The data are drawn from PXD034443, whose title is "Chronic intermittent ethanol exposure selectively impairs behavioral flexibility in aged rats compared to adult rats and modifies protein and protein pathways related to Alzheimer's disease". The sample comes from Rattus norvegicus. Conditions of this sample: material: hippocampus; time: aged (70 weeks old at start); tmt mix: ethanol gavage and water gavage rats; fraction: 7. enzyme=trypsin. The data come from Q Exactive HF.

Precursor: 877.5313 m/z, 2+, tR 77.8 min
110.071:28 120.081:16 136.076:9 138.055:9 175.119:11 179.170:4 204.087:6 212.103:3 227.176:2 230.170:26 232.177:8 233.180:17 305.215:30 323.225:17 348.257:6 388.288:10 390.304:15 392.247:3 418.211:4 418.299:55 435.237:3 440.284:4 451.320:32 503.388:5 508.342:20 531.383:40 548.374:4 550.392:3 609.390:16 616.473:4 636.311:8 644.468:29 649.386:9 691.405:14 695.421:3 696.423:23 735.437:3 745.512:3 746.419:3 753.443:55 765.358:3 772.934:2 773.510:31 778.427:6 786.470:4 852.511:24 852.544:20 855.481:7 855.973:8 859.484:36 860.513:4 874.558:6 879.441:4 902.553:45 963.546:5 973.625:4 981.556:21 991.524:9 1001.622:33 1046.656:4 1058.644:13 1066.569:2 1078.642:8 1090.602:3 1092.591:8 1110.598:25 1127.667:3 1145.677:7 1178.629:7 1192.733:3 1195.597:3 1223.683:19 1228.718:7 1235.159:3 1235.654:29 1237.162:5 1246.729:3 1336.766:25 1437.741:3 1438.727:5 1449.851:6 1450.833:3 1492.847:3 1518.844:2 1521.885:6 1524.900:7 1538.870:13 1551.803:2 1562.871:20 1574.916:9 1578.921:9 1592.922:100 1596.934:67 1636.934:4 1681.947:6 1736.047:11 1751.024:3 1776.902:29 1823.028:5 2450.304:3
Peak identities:
227.176  int. LL
305.215  whole tag
390.304  a1
418.299  b1
451.320  y1
503.388  a2
508.342  y2
531.383  b2
609.390  y3
616.473  a3
644.468  b3
696.423  y4
735.437  y5-H2O
745.512  a4
753.443  y5
773.510  b4
852.511  y6
874.558  a5
902.553  b5
963.546  y7-H2O
973.625  a6
981.556  y7
1001.622  b6
1058.644  b7
1092.591  y8-H2O
1110.598  y8
1127.667  b8-H2O
1145.677  b8
1223.683  y9
1228.718  b9-H2O
1246.729  b9
1336.766  y10
Possible identities:
  [TMTpro]-LLLEEVGSTGK[TMTpro] - secure, 99%
Modified residues: a TMTpro tag on the N-terminus and a TMTpro tag on K11; Theoretical neutral mass: 1753.0482 Da; Mass error: -0.1 ppm; Share of listed intensity explained: 46%; Bond coverage: 10 of 10; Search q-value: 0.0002; Protein's organism: Rattus norvegicus; Observed mass: 1753.048 Da; Residues whose order the peaks leave open: none